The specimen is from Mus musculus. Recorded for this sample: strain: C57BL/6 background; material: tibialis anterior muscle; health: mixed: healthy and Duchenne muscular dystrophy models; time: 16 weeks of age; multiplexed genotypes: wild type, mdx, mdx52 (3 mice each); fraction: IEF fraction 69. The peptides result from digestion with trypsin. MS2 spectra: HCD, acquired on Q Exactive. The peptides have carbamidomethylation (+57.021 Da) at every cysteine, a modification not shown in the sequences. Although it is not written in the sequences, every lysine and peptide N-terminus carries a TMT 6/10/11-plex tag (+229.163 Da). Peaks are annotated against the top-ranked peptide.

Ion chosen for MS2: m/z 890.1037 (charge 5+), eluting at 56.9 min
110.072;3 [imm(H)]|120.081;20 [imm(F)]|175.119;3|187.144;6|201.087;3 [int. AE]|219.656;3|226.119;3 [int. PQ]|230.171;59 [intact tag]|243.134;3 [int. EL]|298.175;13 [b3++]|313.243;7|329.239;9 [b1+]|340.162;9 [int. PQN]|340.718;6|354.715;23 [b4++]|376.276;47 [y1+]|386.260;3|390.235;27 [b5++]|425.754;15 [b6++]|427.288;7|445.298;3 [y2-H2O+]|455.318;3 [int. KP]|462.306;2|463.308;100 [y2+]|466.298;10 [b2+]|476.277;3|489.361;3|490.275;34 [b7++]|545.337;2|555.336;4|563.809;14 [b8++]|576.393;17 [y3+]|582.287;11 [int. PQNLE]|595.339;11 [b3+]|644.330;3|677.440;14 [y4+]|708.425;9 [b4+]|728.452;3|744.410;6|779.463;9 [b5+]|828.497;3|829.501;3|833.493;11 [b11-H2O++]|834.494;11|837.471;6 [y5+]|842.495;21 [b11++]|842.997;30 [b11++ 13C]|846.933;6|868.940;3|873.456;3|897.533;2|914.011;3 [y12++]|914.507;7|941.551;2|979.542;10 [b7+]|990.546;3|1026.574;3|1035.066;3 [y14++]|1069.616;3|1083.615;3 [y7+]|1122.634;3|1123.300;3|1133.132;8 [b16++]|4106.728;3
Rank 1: VHELAAEFISKPQNLEILEGEKAEFVCTISK (firm)
Mods: only the fixed ones; Calculated monoisotopic mass: 4445.4691 Da; Error: +2.9 ppm; Intensity explained: 83%; Organism: Mus musculus; Measured neutral mass: 4445.482 Da; Residues whose order the peaks leave open: I9-K11, P12-E16, L18-E19, G20-E24, F25-V26